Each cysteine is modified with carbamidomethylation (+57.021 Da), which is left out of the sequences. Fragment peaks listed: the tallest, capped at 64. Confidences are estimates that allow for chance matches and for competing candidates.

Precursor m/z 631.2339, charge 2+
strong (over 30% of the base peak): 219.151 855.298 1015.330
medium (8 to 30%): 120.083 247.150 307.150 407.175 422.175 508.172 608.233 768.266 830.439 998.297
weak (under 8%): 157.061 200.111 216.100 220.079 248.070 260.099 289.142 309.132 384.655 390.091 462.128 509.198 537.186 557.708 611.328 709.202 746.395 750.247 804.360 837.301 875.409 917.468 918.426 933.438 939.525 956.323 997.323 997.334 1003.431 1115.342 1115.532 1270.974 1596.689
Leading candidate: FVCSCADDCK [0.99]
Molecular formula: C49H76N14O19S3; Mass error: -3.2 ppm; Intensity explained: 80%; Residues whose order the peaks leave open: none
Fragment matches: immonium F at 120.083; a2+ at 219.151; CS-CO internal at 220.079; b2+ at 247.150; CS internal at 248.070; y2+ at 307.150; b3+ at 407.175; y3+ at 422.175; CADD internal at 462.128; y8++ at 508.172; y4+ at 537.186; y9++ at 557.708; y5+ at 608.233; y6-H2O+ at 750.247; y6+ at 768.266; y7-H2O+ at 837.301; y7+ at 855.298; y8-H2O+ at 997.323; y8-NH3+ at 998.297; y8+ at 1015.330; b9+ at 1115.342

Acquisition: Enzymatic digestion was performed using trypsin.